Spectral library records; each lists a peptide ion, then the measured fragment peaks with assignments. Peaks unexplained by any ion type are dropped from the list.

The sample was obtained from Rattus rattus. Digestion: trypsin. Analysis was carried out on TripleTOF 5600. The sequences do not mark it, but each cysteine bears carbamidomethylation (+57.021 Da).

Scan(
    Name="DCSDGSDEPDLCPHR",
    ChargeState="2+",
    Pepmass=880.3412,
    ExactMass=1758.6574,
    MZ=np.array([409.237, 569.257, 641.792, 682.357, 822.825, 866.253, 871.332, 894.434, 1023.483, 1138.525, 1282.551, 1333.411, 1351.475, 1397.585]),
    intensity=np.array([100, 33, 23, 31, 31, 38, 31, 85, 62, 48, 46, 23, 31, 23]),
    assignment=["y3", "y4", "y11++", "y5", "y14++", "b8", "precursor-H2O++", "y7", "y8", "y9", "y11", "b12-H2O", "b12", "y12"]
)
Estimated probability: 99%